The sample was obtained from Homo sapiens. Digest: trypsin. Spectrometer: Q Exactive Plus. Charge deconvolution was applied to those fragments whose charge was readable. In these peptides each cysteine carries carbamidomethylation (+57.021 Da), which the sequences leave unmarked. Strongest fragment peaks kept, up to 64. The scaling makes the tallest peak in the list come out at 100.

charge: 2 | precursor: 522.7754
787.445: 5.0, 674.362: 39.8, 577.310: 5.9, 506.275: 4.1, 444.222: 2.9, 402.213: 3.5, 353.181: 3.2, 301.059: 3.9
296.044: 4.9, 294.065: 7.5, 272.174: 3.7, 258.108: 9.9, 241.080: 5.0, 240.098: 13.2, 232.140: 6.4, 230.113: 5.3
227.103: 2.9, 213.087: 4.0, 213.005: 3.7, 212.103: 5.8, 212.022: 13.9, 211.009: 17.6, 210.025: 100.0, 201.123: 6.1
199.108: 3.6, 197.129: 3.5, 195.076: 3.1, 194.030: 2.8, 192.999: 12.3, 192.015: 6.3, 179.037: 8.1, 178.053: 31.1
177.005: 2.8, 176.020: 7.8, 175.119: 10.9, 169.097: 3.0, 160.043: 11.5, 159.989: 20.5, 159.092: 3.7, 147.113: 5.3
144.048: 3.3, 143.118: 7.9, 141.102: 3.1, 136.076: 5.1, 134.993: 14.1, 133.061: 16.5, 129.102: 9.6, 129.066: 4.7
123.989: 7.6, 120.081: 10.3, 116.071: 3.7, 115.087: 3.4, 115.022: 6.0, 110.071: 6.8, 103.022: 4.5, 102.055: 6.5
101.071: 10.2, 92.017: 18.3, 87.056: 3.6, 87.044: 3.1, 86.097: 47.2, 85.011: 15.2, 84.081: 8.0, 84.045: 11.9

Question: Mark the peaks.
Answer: 175.119 (y1) | 506.275 (y4) | 577.310 (y5) | 674.362 (y6) | 787.445 (y7) | 258.108 (b2) | 402.213 (y3-NH3) | 240.098 (b2-H2O) | 241.080 (b2-NH3) | 353.181 (b3-H2O) | 101.071 (a1) | 230.113 (a2) | 84.045 (immonium E-H2O) | 86.097 (immonium L/I) | 102.055 (immonium E) | 120.081 (immonium F)

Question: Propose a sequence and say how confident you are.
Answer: QEIPASPFR, probability 0.99

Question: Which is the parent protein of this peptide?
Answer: Filamin-B (FLNB, O75369), residues 828 to 836.